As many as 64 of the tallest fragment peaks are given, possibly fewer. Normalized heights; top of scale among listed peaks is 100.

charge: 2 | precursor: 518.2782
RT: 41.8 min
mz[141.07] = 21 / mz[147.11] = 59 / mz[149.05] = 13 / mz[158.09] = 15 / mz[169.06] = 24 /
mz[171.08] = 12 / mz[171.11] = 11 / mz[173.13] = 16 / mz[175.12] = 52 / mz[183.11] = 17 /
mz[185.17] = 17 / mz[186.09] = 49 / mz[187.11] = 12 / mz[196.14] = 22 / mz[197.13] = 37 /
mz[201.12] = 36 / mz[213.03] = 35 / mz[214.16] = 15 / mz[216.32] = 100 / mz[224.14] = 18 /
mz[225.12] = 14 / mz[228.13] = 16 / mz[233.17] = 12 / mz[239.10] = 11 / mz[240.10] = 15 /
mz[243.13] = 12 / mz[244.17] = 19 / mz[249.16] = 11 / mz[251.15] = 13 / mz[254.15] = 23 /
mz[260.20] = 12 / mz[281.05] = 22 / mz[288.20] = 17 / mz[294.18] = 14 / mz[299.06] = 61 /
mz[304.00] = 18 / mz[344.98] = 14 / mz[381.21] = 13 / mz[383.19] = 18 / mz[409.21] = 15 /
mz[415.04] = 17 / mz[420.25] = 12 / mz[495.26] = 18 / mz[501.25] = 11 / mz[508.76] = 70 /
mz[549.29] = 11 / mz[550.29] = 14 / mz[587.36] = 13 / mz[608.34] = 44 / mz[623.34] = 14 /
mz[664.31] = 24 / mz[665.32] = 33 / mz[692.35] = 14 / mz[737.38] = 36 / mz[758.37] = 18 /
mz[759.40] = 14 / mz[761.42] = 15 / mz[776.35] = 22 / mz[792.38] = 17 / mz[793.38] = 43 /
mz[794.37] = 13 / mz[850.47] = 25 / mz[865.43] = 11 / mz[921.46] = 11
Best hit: ANLEINYAK
Probability correct: 0.99
Mods: none
Molecular formula: C46H74N12O15
Calculated mass: 1034.5397 Da
Bond coverage: 6 of 8
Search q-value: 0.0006
Stretches of unproven order: A1-N2, Y7-A8
Explained peaks: 147.11 y1; 158.09 a2; 169.06 b2-NH3; 186.09 b2; 201.12 y2-NH3; 381.21 y3; 495.26 y4; 608.34 y5; 737.38 y6; 850.47 y7

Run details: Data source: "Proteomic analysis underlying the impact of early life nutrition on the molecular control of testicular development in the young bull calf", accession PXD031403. Sample species: Bos taurus. Cleavage enzyme: trypsin. Precursors were fragmented using HCD; instrument: Q Exactive.